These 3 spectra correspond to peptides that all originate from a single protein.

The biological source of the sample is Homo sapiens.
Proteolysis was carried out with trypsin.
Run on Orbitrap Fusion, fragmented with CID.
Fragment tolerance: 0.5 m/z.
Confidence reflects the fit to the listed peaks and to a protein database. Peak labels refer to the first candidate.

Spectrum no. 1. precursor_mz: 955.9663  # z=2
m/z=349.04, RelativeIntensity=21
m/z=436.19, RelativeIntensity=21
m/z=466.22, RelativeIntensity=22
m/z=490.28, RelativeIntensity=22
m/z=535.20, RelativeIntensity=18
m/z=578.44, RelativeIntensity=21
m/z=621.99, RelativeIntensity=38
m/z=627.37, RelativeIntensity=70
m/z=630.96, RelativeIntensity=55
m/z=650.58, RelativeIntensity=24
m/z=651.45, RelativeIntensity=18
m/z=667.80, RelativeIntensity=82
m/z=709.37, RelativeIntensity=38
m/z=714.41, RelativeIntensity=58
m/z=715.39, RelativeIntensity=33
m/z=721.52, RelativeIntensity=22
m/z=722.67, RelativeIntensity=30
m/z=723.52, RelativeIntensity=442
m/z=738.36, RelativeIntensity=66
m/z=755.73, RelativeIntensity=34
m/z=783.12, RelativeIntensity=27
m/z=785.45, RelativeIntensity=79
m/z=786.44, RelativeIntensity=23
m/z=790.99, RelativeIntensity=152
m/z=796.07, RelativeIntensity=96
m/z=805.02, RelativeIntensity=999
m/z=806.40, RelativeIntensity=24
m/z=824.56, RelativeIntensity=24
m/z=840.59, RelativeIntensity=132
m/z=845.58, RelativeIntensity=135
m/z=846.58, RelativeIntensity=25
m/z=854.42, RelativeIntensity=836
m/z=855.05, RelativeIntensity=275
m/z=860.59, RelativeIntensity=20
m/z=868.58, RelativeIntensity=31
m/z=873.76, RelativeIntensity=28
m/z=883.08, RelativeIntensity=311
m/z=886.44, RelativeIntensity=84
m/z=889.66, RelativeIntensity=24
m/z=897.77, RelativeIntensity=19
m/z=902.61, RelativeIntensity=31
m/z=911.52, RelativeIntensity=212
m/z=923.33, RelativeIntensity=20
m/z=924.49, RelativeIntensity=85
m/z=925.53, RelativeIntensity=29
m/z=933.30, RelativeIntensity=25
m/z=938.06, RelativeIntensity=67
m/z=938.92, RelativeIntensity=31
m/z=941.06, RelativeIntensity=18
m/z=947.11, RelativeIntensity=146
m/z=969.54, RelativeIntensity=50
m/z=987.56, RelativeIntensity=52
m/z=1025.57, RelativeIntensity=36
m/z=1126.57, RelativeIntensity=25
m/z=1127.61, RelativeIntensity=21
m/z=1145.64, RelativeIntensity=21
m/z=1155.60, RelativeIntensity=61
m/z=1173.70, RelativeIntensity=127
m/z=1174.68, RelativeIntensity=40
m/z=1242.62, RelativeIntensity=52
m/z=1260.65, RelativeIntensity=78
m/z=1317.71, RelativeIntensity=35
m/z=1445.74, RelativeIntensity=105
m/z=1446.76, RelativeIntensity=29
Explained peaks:
- 466.22: y5
- 738.36: y8 +SGQ
- 924.49: y9 +W
- 1025.57: y10 +T
- 1126.57: y11 +T
- 490.28: b2 +(+304.21)-NA
- 627.37: b3 +H
- 714.41: b4 +S
- 785.45: b5 +A
- 886.44: b6 +T
- 987.56: b7 +T
- 1173.70: b8 +W
- 1260.65: b9 +S
- 1317.71: b10 +G
- 1445.74: b11 +Q
- 723.52: b11²⁺
- 805.02: b12²⁺ +Y
- 854.42: b13²⁺ +V
- 883.08: b14²⁺ +G
- 911.52: b15²⁺ +G
- 868.58: b6-H2O
- 969.54: b7-H2O
- 1155.60: b8-H2O
- 1242.62: b9-H2O
- 796.07: b12-H2O²⁺
- 845.58: b13-H2O²⁺
- 1145.64: a8
- 947.11: p-H2O²⁺
- 715.39: b4+i
- 786.44: b5+i
- 925.53: y9+i
- 1127.61: y11+i
- 1174.68: b8+i
- 1446.76: b11+i
Top candidate: (+304.21)-NAHSATTWSGQYVGGA (0.99)

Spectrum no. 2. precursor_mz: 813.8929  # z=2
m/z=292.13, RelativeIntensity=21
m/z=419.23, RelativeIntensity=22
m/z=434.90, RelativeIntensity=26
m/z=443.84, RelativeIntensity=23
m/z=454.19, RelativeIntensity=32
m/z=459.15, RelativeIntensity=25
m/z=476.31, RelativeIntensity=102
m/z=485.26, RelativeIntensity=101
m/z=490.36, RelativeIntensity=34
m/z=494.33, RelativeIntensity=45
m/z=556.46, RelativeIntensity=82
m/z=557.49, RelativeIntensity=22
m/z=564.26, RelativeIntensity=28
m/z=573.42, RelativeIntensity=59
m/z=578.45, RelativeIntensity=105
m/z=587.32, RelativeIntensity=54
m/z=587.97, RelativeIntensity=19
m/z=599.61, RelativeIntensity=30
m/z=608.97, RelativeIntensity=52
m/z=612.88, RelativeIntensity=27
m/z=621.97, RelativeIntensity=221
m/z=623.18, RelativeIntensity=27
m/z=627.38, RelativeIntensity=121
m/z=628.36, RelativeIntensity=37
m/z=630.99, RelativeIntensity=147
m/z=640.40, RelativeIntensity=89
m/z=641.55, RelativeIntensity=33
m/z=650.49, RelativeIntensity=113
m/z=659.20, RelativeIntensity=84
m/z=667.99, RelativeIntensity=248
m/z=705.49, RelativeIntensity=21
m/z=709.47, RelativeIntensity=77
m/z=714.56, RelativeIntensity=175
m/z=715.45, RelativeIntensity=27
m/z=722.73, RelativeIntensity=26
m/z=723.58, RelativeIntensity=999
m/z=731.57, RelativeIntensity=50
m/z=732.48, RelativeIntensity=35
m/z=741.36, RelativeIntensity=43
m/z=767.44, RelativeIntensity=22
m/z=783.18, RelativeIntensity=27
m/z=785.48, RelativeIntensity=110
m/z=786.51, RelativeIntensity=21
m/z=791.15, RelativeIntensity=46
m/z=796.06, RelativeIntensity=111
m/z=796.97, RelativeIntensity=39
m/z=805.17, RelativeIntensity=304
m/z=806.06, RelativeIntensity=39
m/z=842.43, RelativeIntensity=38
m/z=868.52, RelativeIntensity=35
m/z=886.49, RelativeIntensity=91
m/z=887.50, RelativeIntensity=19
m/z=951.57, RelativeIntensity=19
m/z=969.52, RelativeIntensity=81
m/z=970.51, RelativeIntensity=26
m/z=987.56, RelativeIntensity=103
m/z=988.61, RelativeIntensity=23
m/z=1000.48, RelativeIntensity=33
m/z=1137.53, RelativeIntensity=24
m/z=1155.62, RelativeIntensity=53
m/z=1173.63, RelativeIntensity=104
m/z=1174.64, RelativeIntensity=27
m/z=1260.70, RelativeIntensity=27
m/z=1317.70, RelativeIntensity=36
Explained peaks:
- 454.19: y4
- 640.40: y5 +W
- 741.36: y6 +T
- 842.43: y7 +T
- 1000.48: y9 +SA
- 1137.53: y10 +H
- 419.23: b1 +(+304.21)-N
- 490.36: b2 +A
- 627.38: b3 +H
- 714.56: b4 +S
- 785.48: b5 +A
- 886.49: b6 +T
- 987.56: b7 +T
- 1173.63: b8 +W
- 1260.70: b9 +S
- 630.99: b9²⁺
- 1317.70: b10 +G
- 723.58: b11²⁺ +Q
- 292.13: y2-H2O
- 767.44: b5-H2O
- 868.52: b6-H2O
- 969.52: b7-H2O
- 1155.62: b8-H2O
- 578.45: b8-H2O²⁺
- 621.97: b9-H2O²⁺
- 650.49: b10-H2O²⁺
- 805.17: p-H2O²⁺
- 628.36: b3+i
- 641.55: y5+i
- 715.45: b4+i
- 786.51: b5+i
- 887.50: b6+i
- 988.61: b7+i
- 1174.64: b8+i
Top candidate: (+304.21)-NAHSATTWSGQY (0.99)

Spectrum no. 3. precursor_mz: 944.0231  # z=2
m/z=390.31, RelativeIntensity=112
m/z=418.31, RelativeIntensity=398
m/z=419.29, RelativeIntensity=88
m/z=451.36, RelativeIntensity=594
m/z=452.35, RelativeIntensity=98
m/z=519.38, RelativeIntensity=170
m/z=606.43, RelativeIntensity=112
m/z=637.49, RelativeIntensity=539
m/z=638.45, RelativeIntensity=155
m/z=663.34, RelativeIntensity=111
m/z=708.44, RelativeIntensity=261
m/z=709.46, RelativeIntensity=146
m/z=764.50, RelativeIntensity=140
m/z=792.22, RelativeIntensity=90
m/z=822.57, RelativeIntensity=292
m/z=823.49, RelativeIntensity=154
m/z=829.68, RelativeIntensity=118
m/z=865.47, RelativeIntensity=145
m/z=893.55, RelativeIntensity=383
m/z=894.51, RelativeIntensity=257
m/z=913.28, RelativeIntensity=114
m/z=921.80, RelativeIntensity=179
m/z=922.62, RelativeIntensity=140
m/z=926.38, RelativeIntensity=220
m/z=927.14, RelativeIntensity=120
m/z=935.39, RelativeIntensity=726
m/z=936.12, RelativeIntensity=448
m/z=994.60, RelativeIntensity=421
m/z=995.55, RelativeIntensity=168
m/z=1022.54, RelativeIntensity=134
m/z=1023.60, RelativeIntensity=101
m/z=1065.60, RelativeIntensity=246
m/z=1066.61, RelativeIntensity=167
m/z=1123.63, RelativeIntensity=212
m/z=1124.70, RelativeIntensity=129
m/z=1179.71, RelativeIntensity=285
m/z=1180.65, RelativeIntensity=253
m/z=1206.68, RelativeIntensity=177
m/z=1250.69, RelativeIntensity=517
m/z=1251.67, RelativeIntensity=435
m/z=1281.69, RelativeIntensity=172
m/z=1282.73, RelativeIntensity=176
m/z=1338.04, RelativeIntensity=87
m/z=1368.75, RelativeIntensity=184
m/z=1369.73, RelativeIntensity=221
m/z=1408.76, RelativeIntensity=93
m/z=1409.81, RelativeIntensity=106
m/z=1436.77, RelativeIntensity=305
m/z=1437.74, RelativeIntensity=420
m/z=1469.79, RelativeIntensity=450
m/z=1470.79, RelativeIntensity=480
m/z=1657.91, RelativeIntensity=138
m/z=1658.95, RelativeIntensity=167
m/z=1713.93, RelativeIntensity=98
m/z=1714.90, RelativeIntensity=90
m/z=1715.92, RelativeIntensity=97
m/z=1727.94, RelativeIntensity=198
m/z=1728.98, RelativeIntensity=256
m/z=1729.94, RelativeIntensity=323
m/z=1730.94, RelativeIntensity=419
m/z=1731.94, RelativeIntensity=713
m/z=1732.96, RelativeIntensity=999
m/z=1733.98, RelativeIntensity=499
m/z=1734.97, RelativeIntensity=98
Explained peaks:
- 451.36: y1 +K(+304.21)
- 637.49: y2 +W
- 708.44: y3 +A
- 822.57: y4 +N
- 893.55: y5 +A
- 1022.54: y6 +E
- 1123.63: y7 +T
- 1281.69: y9 +GT
- 1368.75: y10 +S
- 1469.79: y11 +T
- 418.31: b1 +(+304.21)-L
- 519.38: b2 +T
- 606.43: b3 +S
- 663.34: b4 +G
- 764.50: b5 +T
- 865.47: b6 +T
- 994.60: b7 +E
- 1065.60: b8 +A
- 1179.71: b9 +N
- 1250.69: b10 +A
- 1436.77: b11 +W
- 1206.68: y8-H2O
- 390.31: a1
- 1408.76: a11
- 935.39: p-H2O²⁺
- 419.29: b1+i
- 452.35: y1+i
- 638.45: y2+i
- 709.46: y3+i
- 823.49: y4+i
- 894.51: y5+i
- 995.55: b7+i
- 1023.60: y6+i
- 1066.61: b8+i
- 1124.70: y7+i
- 1180.65: b9+i
- 1251.67: b10+i
- 1470.79: y11+i
Top candidate: (+304.21)-LTSGTTEANAWK(+304.21) (0.99)

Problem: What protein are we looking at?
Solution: Streptavidin (P22629, Streptomyces avidinii).

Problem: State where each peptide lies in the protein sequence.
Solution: NAHSATTWSGQY (109-120), NAHSATTWSGQYVGGA (109-124), LTSGTTEANAWK (134-145).

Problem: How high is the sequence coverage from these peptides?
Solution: That is 28 of 183 residues, so 15%.